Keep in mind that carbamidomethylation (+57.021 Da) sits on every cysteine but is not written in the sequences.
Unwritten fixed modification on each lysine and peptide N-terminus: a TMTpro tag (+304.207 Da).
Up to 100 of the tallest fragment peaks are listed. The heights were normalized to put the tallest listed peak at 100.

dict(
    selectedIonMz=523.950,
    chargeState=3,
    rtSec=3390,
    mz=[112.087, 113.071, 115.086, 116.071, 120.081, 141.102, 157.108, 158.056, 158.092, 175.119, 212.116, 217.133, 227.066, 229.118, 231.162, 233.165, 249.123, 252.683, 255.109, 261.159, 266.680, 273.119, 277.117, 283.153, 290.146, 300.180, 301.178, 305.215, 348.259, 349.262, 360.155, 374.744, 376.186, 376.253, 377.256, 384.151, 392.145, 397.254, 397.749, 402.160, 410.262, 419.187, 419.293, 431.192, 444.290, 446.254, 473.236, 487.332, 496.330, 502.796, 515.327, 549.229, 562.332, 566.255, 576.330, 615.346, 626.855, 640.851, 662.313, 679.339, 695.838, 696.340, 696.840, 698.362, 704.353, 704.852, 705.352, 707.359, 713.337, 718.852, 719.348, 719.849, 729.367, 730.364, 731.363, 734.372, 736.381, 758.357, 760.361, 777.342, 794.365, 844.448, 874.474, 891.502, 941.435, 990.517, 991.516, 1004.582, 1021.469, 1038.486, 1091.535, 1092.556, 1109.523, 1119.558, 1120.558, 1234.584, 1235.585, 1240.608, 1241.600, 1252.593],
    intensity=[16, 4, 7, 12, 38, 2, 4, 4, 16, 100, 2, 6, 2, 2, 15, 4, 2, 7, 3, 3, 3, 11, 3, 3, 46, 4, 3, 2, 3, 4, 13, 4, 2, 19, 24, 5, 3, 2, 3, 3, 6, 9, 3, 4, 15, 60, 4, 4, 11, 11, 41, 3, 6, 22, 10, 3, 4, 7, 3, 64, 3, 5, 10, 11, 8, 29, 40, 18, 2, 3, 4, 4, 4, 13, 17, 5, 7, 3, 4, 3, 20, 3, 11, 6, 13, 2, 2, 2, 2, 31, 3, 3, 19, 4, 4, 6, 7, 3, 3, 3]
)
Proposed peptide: RAPFDLFEN[Deamidated]R
Confidence in the match: secure
Competing matches: none in contention
Mods: deamidation on N9
Bond coverage: 9 of 9
Protein: Heat shock protein HSP 90-alpha (HSP90AA1, P07900)
Protein's organism: Homo sapiens
Measured neutral mass: 1568.828 Da
Order not fixed by the main ion series: none
Fragment ions: immonium R-NH3 = 112.087 | immonium F = 120.081 | y1-H2O = 157.108 | y1-NH3 = 158.092 | y1 = 175.119 | internal DL = 229.118 | b1^2 = 231.162 | internal LF-CO = 233.165 | internal FE-CO = 249.123 | internal LF = 261.159 | b2^2 = 266.680 | y2-NH3 = 273.119 | internal FE = 277.117 | y2 = 290.146 | tag ion = 305.215 | internal PFD = 360.155 | internal FDL = 376.186 | internal FEN[Deamidated] = 392.145 | y3-NH3 = 402.160 | y3 = 419.187 | internal APFD = 431.192 | b5^2 = 446.254 | internal PFDL = 473.236 | b6^2 = 502.796 | b2-NH3 = 515.327 | y4-NH3 = 549.229 | y4 = 566.255 | b7^2 = 576.330 | b8^2 = 640.851 | y5-NH3 = 662.313 | y5 = 679.339 | b9^2 = 698.362 | y6-NH3 = 777.342 | y6 = 794.365 | b5-NH3 = 874.474 | b5 = 891.502 | y7 = 941.435 | b6 = 1004.582 | y8-NH3 = 1021.469 | y8 = 1038.486 | y9 = 1109.523

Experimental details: Organism: Homo sapiens. The sample: material: cells. Protease used: trypsin. The fragmentation method was HCD.